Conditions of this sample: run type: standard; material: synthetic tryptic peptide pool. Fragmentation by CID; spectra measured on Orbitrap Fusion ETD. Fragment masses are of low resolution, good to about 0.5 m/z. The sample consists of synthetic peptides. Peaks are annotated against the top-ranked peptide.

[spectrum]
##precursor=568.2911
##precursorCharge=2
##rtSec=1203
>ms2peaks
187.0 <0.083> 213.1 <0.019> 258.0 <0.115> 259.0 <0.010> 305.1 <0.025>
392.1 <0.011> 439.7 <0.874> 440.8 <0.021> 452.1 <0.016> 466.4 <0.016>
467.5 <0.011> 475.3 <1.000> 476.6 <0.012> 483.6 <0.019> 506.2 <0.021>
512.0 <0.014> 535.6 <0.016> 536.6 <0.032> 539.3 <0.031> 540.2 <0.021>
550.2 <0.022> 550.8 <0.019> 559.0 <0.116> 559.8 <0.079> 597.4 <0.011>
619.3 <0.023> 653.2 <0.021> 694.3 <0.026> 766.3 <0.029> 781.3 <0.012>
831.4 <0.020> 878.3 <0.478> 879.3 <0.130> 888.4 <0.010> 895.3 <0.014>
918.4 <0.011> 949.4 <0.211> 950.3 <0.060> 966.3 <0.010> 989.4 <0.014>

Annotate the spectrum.
y3 (305.1), y5 (539.3), y6 (653.2), y8 (878.3), y8(2+) (439.7), y9 (949.4), y9(2+) (475.3), b2 (187.0), b3 (258.0), b8 (831.4), b10 (989.4), parent-H2O(2+) (559.0), y8+i (879.3), y9+i (950.3)

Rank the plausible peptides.
SVAPQNSFSAK, 99%

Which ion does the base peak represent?
You are looking at y9(2+) at m/z 475.3, which corresponds to the last 9 residues (APQNSFSAK), charge 2+.